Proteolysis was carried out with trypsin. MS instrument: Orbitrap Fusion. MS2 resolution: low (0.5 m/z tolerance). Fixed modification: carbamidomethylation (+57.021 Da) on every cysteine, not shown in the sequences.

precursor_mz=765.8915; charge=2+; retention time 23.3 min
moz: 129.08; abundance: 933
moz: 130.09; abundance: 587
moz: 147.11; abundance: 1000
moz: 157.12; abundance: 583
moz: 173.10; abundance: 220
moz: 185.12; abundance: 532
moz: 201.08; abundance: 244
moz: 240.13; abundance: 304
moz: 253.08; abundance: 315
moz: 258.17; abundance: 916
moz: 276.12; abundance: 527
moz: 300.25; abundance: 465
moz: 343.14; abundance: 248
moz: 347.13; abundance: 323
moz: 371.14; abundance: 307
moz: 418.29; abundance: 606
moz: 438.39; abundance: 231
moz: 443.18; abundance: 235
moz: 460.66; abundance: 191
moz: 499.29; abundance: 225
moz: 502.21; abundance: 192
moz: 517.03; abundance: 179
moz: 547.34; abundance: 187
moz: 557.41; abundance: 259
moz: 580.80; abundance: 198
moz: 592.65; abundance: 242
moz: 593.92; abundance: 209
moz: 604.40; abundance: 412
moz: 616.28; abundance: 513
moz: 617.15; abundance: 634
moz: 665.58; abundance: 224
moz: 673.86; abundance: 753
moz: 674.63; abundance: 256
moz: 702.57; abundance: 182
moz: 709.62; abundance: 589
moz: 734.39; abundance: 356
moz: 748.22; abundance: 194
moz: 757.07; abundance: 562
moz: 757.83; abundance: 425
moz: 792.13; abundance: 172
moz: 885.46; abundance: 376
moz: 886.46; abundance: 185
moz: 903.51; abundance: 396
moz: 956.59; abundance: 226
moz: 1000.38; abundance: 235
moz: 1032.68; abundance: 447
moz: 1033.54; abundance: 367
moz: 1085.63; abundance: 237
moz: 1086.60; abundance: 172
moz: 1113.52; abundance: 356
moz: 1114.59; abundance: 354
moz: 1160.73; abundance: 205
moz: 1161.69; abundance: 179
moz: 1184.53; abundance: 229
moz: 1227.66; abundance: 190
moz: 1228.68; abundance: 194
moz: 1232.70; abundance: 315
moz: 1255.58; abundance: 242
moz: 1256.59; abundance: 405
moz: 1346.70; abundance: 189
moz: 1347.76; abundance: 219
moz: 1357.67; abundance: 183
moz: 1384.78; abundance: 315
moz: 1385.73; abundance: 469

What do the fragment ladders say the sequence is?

A precursor at m/z 765.8915 with charge 2+ means a neutral mass of 1529.768 Da.

y ions read from the C-terminal end; the starting point is water plus a proton (19.018):
y1 147.11: +128.09 = K/Q
y2 276.12: +129.01 = E
y3 347.13: +71.01 = A
y4 418.29: +71.16 = A
y5 547.34: +129.05 = E
y? 903.51: +356.17 = an open gap
y? 1032.68: +129.17 = E
y? 1160.73: +128.05 = K/Q
y? 1346.70: +185.97 = a mass that would fit W, or A + D, or E + G, or S + V
Gap from the last y ion to MH+: 184.08 = a mass that would fit A + L/I, or P + S

Series: b; read from: N-terminus; start: a proton (1.007):
b2 185.12: +184.11 = a mass that would fit A + L/I, or P + S
b3 300.25: +115.13 = D
b4 371.14: +70.89 = A
b5 499.29: +128.15 = K/Q
b? 885.46: +386.17 = an open gap
b? 1113.52: +228.06 = a mass that would fit D + L/I, or E + V, or M + P, or N + N
b? 1184.53: +71.01 = A
b? 1255.58: +71.05 = A
b? 1384.78: +129.20 = E
Subtract the last b ion from the whole peptide (MH+, less water): 127.99 = K/Q

b 885.46 plus y 903.51 differs from the neutral mass plus two protons by 257.19 = a mass that would fit A + W, or C(+57.02) + P, or E + K/Q, or R + T
b 885.46 plus y 547.34 differs from the neutral mass plus two protons by 98.98 = V

These steps get as far as <184.11>DA(K/Q)E<257.19>VEAAE(K/Q), leaving the gaps open.

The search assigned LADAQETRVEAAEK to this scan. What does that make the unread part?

184.11 = LA (calculated 184.121)
257.19 = TR (calculated 257.149)
The peptide's calculated mass is 1529.769 Da.

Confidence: confident
Ions assigned: y1-H2O at 129.08; y1 at 147.11; a2 at 157.12; b2 at 185.12; y2 at 276.12; b3 at 300.25; a4 at 343.14; y3 at 347.13; b4 at 371.14; y4 at 418.29; b8++ or y8-H2O++ at 443.18; b5 at 499.29; y9++ at 517.03; y5 at 547.34; b10++ at 557.41; y10++ at 580.80; y11++ at 616.28; y12++ at 673.86; y13++ at 709.62; precursor-H2O++ at 757.07; b8 at 885.46; y8 at 903.51; y9 at 1032.68; y9 isotope at 1033.54; b10 at 1113.52; y10 at 1160.73; y10 isotope at 1161.69; b11 at 1184.53; a12 at 1227.66; b12 at 1255.58; y12 at 1346.70; b13 at 1384.78